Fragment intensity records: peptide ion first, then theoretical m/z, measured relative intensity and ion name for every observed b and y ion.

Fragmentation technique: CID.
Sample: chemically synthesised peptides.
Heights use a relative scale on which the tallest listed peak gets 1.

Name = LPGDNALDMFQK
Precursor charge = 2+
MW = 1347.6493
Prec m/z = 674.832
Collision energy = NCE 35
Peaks
211.1441=0.007 [b2]
268.1656=0.004 [b3]
275.1714=0.014 [y2]
383.1925=0.033 [b4]
391.1993=0.018 [y6²⁺]
422.2398=0.032 [y3]
483.7393=0.001 [y8²⁺]
497.2354=0.012 [b5]
541.2527=0.005 [y9²⁺]
553.2803=0.195 [y4]
568.2725=0.029 [b6]
618.2899=1.000 [y11²⁺]
668.3073=0.059 [y5]
681.3566=0.004 [b7]
781.3913=0.094 [y6]
796.3835=0.135 [b8]
852.4284=0.055 [y7]
927.4241=0.035 [b9]
966.4713=0.076 [y8]
1074.4924=0.022 [b10]
1081.4983=0.021 [y9]
1138.5198=0.123 [y10]
1202.5510=0.034 [b11]
1235.5725=0.018 [y11]

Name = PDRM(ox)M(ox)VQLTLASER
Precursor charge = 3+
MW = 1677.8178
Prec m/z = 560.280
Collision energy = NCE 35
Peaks
175.1190=0.110 [y1]
185.0977=0.034 [b3²⁺]
213.0870=0.069 [b2]
288.1610=0.073 [y5²⁺]
304.1616=0.064 [y2]
332.1331=0.113 [b5²⁺]
338.6848=0.042 [y6²⁺]
369.1881=0.077 [b3]
381.6673=0.203 [b6²⁺]
391.1936=0.401 [y3]
395.2269=0.077 [y7²⁺]
445.6966=0.891 [b7²⁺]
459.2562=0.227 [y8²⁺]
462.2307=0.954 [y4]
502.2386=0.731 [b8²⁺]
516.2235=0.551 [b4]
552.7625=0.280 [b9²⁺]
575.3148=0.660 [y5]
609.3045=0.213 [b10²⁺]
644.8231=0.137 [b11²⁺]
663.2589=0.120 [b5]
676.3624=1.000 [y6]
688.3391=0.125 [b12²⁺]
733.8763=0.191 [y12²⁺]
752.8604=0.082 [b13²⁺]
762.3273=0.159 [b6]
789.4465=0.641 [y7]
791.3898=0.245 [y13²⁺]
890.3859=0.127 [b7]
917.5051=0.173 [y8]
1003.4700=0.050 [b8]
1016.5735=0.025 [y9]
1104.5176=0.009 [b9]
1217.6017=0.003 [b10]

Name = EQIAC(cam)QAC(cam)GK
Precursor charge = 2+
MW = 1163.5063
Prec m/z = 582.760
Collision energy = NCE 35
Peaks
204.1343=0.111 [y2]
258.1085=0.084 [b2]
282.1339=0.001 [y5²⁺]
362.1493=0.029 [y6²⁺]
364.1649=0.332 [y3]
371.1925=0.059 [b3]
397.6678=0.034 [y7²⁺]
435.2020=0.362 [y4]
442.2296=0.053 [b4]
454.2099=0.349 [y8²⁺]
518.2391=0.012 [y9²⁺]
563.2606=0.500 [y5]
602.2603=0.020 [b5]
723.2913=1.000 [y6]
730.3188=0.022 [b6]
794.3284=0.982 [y7]
801.3560=0.053 [b7]
907.4124=0.287 [y8]
961.3866=0.042 [b8]
1018.4081=0.014 [b9]
1035.4711=0.002 [y9]

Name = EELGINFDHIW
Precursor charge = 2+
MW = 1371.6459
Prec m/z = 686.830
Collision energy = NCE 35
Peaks
205.0972=0.038 [y1]
259.0925=0.055 [b2]
318.1812=0.023 [y2]
359.1714=0.001 [y5²⁺]
372.1765=0.029 [b3]
416.1928=0.003 [y6²⁺]
429.1980=0.025 [b4]
455.2401=0.056 [y3]
472.7349=0.010 [y7²⁺]
501.2456=0.022 [y8²⁺]
528.2433=0.029 [b9²⁺]
542.2820=0.077 [b5]
557.7877=0.328 [y9²⁺]
570.2671=0.183 [y4]
584.7853=0.089 [b10²⁺]
622.3090=0.016 [y10²⁺]
656.3250=0.028 [b6]
717.3355=0.254 [y5]
803.3934=0.020 [b7]
831.3784=1.000 [y6]
918.4203=0.013 [b8]
944.4625=0.091 [y7]
1001.4839=0.295 [y8]
1055.4792=0.027 [b9]
1114.5680=0.134 [y9]
1168.5634=0.097 [b10]
1243.6106=0.002 [y10]

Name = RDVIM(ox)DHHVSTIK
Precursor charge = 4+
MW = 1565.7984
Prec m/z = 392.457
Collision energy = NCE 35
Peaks
147.1128=0.063 [y1]
181.1259=0.005 [y3²⁺]
186.1055=0.008 [b3²⁺]
228.8062=0.090 [y6³⁺]
242.6475=0.039 [b4²⁺]
260.1969=0.022 [y2]
272.1353=0.147 [b2]
274.4925=0.198 [y7³⁺]
295.1412=0.015 [b7³⁺]
312.8348=0.017 [y8³⁺]
316.1653=0.081 [b5²⁺]
340.8275=0.100 [b8³⁺]
361.2445=0.095 [y3]
361.8466=0.178 [y9³⁺]
371.2037=1.000 [b3]
373.6787=0.186 [b6²⁺]
373.8503=0.186 [b9³⁺]
399.5413=0.094 [y10³⁺]
402.8610=0.128 [b10³⁺]
411.2350=0.205 [y7²⁺]
432.5641=0.136 [y11³⁺]
436.5435=0.030 [b11³⁺]
442.2082=0.050 [b7²⁺]
448.2766=0.330 [y4]
468.7485=0.262 [y8²⁺]
474.2383=0.088 [b12³⁺]
484.2878=0.285 [b4]
510.7376=0.592 [b8²⁺]
542.2662=0.882 [y9²⁺]
547.3450=0.071 [y5]
560.2719=0.052 [b9²⁺]
598.8082=0.083 [y10²⁺]
631.3232=0.011 [b5]
648.3425=0.008 [y11²⁺]
654.3117=0.066 [b11²⁺]
684.4039=0.042 [y6]
746.3502=0.035 [b6]
821.4628=0.007 [y7]
883.4091=0.017 [b7]

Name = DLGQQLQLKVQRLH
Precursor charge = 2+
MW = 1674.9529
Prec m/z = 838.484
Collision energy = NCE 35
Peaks
269.1608=0.024 [y2]
286.1397=0.007 [b3]
414.1983=0.029 [b4]
425.2619=0.089 [y3]
447.2876=0.002 [y7²⁺]
511.3169=0.006 [y8²⁺]
542.2569=0.052 [b5]
553.3205=0.245 [y4]
562.3271=0.004 [b10²⁺]
567.8589=0.024 [y9²⁺]
626.3564=0.030 [b11²⁺]
631.8882=0.059 [y10²⁺]
652.3889=0.407 [y5]
655.3409=0.141 [b6]
695.9175=0.055 [y11²⁺]
704.4070=0.164 [b12²⁺]
724.4282=0.264 [y12²⁺]
760.9490=0.206 [b13²⁺]
780.9703=1.000 [y13²⁺]
783.3995=0.086 [b7]
893.5679=0.256 [y7]
896.4836=0.127 [b8]
1021.6265=0.281 [y8]
1024.5786=0.031 [b9]
1123.6470=0.171 [b10]
1134.7106=0.191 [y9]
1251.7056=0.058 [b11]
1262.7692=0.066 [y10]
1390.8278=0.010 [y11]
1407.8066=0.053 [b12]
1447.8492=0.009 [y12]
1520.8907=0.122 [b13]
1560.9332=0.001 [y13]

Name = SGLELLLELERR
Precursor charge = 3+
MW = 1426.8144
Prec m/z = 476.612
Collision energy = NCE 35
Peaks
145.0608=0.017 [b2]
166.1137=0.012 [y2²⁺]
175.1190=0.003 [y1]
258.1448=0.061 [b3]
287.1770=0.009 [y4²⁺]
331.2201=0.010 [y2]
351.6983=0.020 [y5²⁺]
387.1874=0.045 [b4]
408.2403=0.070 [y6²⁺]
460.2627=0.002 [y3]
464.7823=0.108 [y7²⁺]
500.2715=0.018 [b5]
521.3244=0.239 [y8²⁺]
573.3467=0.001 [y4]
585.8457=1.000 [y9²⁺]
613.3555=0.011 [b6]
642.3877=0.300 [y10²⁺]
670.8984=0.208 [y11²⁺]
702.3893=0.001 [y5]
726.4396=0.004 [b7]
815.4734=0.001 [y6]
855.4822=0.002 [b8]
968.5663=0.001 [b9]
1097.6089=0.003 [b10]

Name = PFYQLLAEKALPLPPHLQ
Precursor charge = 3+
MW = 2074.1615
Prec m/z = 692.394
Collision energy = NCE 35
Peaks
199.1133=0.001 [y3²⁺]
245.1284=0.013 [b2]
260.1605=0.012 [y2]
296.1661=0.029 [y5²⁺]
352.7081=0.002 [y6²⁺]
397.2194=0.016 [y3]
401.2345=0.261 [y7²⁺]
408.1918=0.021 [b3]
457.7766=0.043 [y8²⁺]
493.2951=0.009 [y9²⁺]
494.2722=0.015 [y4]
536.2504=0.045 [b4]
557.3426=0.029 [y10²⁺]
581.3188=0.578 [b10²⁺]
591.3250=0.409 [y5]
637.8608=0.352 [b11²⁺]
649.3344=0.077 [b5]
657.3824=0.047 [y12²⁺]
686.3872=0.004 [b12²⁺]
704.4090=0.024 [y6]
713.9245=0.063 [y13²⁺]
742.9292=0.084 [b13²⁺]
762.4185=0.173 [b6]
770.4665=0.044 [y14²⁺]
791.4556=0.008 [b14²⁺]
801.4617=1.000 [y7]
833.4556=0.075 [b7]
834.4958=0.068 [y15²⁺]
839.9820=0.003 [b15²⁺]
908.5114=0.049 [b16²⁺]
914.5458=0.047 [y8]
916.0275=0.262 [y16²⁺]
962.4982=0.086 [b8]
965.0535=0.030 [b17²⁺]
985.5829=0.023 [y9]
989.5616=0.038 [y17²⁺]
1090.5931=0.018 [b9]
1113.6779=0.001 [y10]
1161.6302=0.106 [b10]
1242.7205=0.002 [y11]
1274.7144=0.125 [b11]
1371.7671=0.001 [b12]
1484.8512=0.005 [b13]

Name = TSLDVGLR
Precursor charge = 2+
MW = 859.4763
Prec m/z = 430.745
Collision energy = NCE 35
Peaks
175.1190=0.020 [y1]
189.0870=0.308 [b2]
288.2030=0.036 [y2]
302.1711=0.043 [b3]
336.7056=0.150 [y6²⁺]
345.2245=0.393 [y3]
380.2216=0.018 [y7²⁺]
417.1980=0.140 [b4]
444.2929=0.225 [y4]
516.2664=0.164 [b5]
559.3198=0.554 [y5]
573.2878=0.029 [b6]
672.4039=1.000 [y6]
686.3719=0.032 [b7]
759.4359=0.046 [y7]